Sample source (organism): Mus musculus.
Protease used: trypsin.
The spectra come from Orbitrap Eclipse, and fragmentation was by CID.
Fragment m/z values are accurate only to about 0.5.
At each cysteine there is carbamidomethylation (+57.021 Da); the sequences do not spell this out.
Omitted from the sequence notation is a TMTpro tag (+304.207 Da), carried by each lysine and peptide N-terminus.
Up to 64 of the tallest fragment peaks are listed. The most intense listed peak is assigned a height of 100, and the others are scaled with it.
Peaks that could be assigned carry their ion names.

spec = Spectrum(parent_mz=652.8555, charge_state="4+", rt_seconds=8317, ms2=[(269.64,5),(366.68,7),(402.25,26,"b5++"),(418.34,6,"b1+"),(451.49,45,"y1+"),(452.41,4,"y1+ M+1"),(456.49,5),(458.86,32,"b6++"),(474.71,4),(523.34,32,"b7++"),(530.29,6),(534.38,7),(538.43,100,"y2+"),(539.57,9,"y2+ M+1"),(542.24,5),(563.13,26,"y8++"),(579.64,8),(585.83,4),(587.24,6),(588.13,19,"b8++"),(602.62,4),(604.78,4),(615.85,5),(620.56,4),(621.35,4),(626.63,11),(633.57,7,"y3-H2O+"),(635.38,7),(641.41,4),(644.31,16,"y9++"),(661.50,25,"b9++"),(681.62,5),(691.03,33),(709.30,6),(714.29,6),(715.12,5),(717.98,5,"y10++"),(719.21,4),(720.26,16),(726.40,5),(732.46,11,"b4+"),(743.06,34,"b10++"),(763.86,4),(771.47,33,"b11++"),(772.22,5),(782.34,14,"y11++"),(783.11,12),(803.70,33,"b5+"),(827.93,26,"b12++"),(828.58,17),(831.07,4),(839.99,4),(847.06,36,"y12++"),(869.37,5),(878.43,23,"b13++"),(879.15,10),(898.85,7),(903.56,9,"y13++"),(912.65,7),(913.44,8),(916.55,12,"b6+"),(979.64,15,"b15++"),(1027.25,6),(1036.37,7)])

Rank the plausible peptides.
  IDAQAIEEFYGLTSDISK [almost certain]